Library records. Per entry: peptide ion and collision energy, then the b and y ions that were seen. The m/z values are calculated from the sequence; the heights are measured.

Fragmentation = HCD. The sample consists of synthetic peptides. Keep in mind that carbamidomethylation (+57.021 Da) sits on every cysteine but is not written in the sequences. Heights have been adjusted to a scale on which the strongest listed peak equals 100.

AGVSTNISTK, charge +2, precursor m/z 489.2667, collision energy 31
BEGIN PEAKS
1. 129.066 7 (b2)
2. 147.113 3 (y1)
3. 228.134 10 (b3)
4. 248.160 5 (y2)
5. 315.166 4 (b4)
6. 335.193 17 (y3)
7. 375.703 1 (y7++)
8. 416.214 4 (b5)
9. 425.237 2 (y8++)
10. 448.277 5 (y4)
11. 562.320 10 (y5)
12. 663.367 24 (y6)
13. 750.399 100 (y7)
14. 849.468 7 (y8)
15. 906.489 10 (y9)
END PEAKS

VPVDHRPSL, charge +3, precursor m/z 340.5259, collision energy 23
BEGIN PEAKS
1. 132.102 3 (y1)
2. 197.128 12 (b2)
3. 305.177 3 (y5++)
4. 316.187 4 (y3)
5. 362.690 8 (y6++)
6. 412.225 14 (y7++)
7. 460.751 100 (y8++)
8. 472.288 5 (y4)
9. 609.347 22 (y5)
10. 724.374 39 (y6)
11. 823.442 7 (y7)
END PEAKS

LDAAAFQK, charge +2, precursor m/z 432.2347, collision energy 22
BEGIN PEAKS
1. 147.113 3 (y1)
2. 229.118 56 (b2)
3. 275.171 4 (y2)
4. 300.155 14 (b3)
5. 318.179 3 (y6++)
6. 371.193 3 (b4)
7. 422.240 9 (y3)
8. 442.230 2 (b5)
9. 493.277 27 (y4)
10. 564.314 27 (y5)
11. 635.351 100 (y6)
12. 750.378 67 (y7)
END PEAKS

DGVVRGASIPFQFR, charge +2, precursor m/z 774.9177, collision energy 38
BEGIN PEAKS
1. 173.056 4 (b2)
2. 175.119 26 (y1)
3. 272.124 26 (b3)
4. 322.187 6 (y2)
5. 371.193 4 (b4)
6. 450.246 3 (y3)
7. 527.294 7 (b5)
8. 589.825 4 (y10++)
9. 597.314 2 (y4)
10. 639.359 3 (y11++)
11. 655.352 1 (b7)
12. 694.367 30 (y5)
13. 717.404 100 (y13++)
14. 742.384 12 (b8)
15. 807.451 6 (y6)
16. 855.468 28 (b9)
17. 894.483 10 (y7)
18. 965.520 6 (y8)
19. 1022.542 35 (y9)
20. 1099.589 7 (b11)
21. 1227.648 4 (b12)
22. 1374.716 1 (b13)
END PEAKS

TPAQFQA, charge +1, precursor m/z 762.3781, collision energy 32
BEGIN PEAKS
1. 199.108 29 (b2)
2. 218.114 12 (y2)
3. 270.145 41 (b3)
4. 365.182 12 (y3)
5. 398.203 100 (b4)
6. 493.241 10 (y4)
7. 545.272 32 (b5)
8. 661.330 16 (y6)
9. 673.330 13 (b6)
END PEAKS

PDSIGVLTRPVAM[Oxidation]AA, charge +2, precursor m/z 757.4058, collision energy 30
BEGIN PEAKS
1. 161.092 7 (y2)
2. 213.087 37 (b2)
3. 300.119 68 (b3)
4. 413.203 15 (b4)
5. 470.225 10 (b5)
6. 569.293 22 (b6)
7. 575.286 12 (y6)
8. 603.846 11 (b12++)
9. 677.363 13 (b13++)
10. 731.387 14 (y7)
11. 832.435 44 (y8)
12. 939.526 16 (b9)
13. 945.519 52 (y9)
14. 1044.587 11 (y10)
15. 1101.609 100 (y11)
16. 1135.647 9 (b11)
17. 1301.725 14 (y13)
END PEAKS

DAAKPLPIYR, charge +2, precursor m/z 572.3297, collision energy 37
BEGIN PEAKS
1. 175.119 6 (y1)
2. 187.071 15 (b2)
3. 258.108 2 (b3)
4. 338.182 1 (y2)
5. 443.779 2 (y7++)
6. 548.319 15 (y4)
7. 661.403 5 (y5)
8. 758.456 100 (y6)
9. 886.551 4 (y7)
10. 957.588 3 (y8)
END PEAKS

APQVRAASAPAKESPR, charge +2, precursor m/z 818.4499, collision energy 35
BEGIN PEAKS
1. 169.097 13 (b2)
2. 175.119 30 (y1)
3. 272.172 39 (y2)
4. 297.156 23 (b3)
5. 359.204 100 (y3)
6. 396.224 14 (b4)
7. 426.738 1 (b9++)
8. 475.264 4 (b10++)
9. 488.246 11 (y4)
10. 510.783 3 (b11++)
11. 542.791 1 (y11++)
12. 552.325 31 (b5)
13. 616.341 7 (y5)
14. 620.841 8 (y12++)
15. 623.362 8 (b6)
16. 639.352 27 (b13++)
17. 670.376 17 (y13++)
18. 682.868 28 (b14++)
19. 687.378 3 (y6)
20. 694.399 10 (b7)
21. 731.394 6 (b15++)
22. 734.405 8 (y14++)
23. 781.432 13 (b8)
24. 782.931 14 (y15++)
25. 784.431 51 (y7)
26. 852.469 48 (b9)
27. 855.468 20 (y8)
28. 942.500 32 (y9)
29. 949.521 4 (b10)
30. 1013.537 37 (y10)
31. 1020.559 23 (b11)
32. 1084.575 59 (y11)
33. 1148.653 20 (b12)
34. 1277.696 39 (b13)
35. 1364.728 14 (b14)
END PEAKS

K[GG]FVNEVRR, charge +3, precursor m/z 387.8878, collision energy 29
BEGIN PEAKS
1. 175.119 8 (y1)
2. 215.648 17 (y3++)
3. 337.191 8 (y5++)
4. 386.725 59 (y6++)
5. 430.288 1 (y3)
6. 460.259 100 (y7++)
7. 673.374 2 (y5)
8. 772.442 1 (y6)
END PEAKS

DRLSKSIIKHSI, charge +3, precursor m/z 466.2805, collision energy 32
BEGIN PEAKS
1. 110.071 42 (imm. H)
2. 132.102 33 (y1)
3. 219.134 53 (y2)
4. 272.135 22 (b2)
5. 299.190 11 (y5++)
6. 300.677 7 (b5++)
7. 344.193 49 (b6++)
8. 355.732 11 (y6++)
9. 356.193 80 (y3)
10. 385.219 16 (b3)
11. 399.248 27 (y7++)
12. 400.735 20 (b7++)
13. 457.277 9 (b8++)
14. 472.251 60 (b4)
15. 484.288 47 (y4)
16. 506.811 2 (y9++)
17. 521.324 13 (b9++)
18. 589.854 27 (b10++)
19. 597.372 62 (y5)
20. 600.346 100 (b5)
21. 633.370 36 (b11++)
22. 687.378 20 (b6)
23. 710.456 18 (y6)
24. 797.488 13 (y7)
25. 800.462 9 (b7)
26. 913.547 11 (b8)
27. 1041.641 16 (b9)
END PEAKS

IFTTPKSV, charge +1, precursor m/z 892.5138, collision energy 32
BEGIN PEAKS
1. 205.118 2 (y2)
2. 261.160 19 (b2)
3. 333.213 12 (y3)
4. 362.207 9 (b3)
5. 430.266 100 (y4)
6. 463.255 2 (b4)
7. 531.314 12 (y5)
8. 632.361 8 (y6)
9. 688.403 2 (b6)
10. 775.435 10 (b7)
11. 779.430 5 (y7)
END PEAKS

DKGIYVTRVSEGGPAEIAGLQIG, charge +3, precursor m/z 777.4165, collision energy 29
BEGIN PEAKS
1. 189.123 15 (y2)
2. 244.129 1 (b2)
3. 301.151 1 (b3)
4. 317.182 5 (y3)
5. 414.235 3 (b4)
6. 577.298 3 (b5)
7. 624.833 2 (b11++)
8. 676.366 2 (b6)
9. 681.854 4 (b13++)
10. 765.899 8 (b15++)
11. 777.414 100 (b7)
12. 830.420 43 (b16++)
13. 886.963 15 (b17++)
14. 922.481 12 (b18++)
15. 933.515 2 (b8)
16. 950.992 37 (b19++)
17. 1007.534 11 (b20++)
18. 1071.563 12 (b21++)
19. 1119.616 2 (b10)
20. 1248.658 2 (b11)
END PEAKS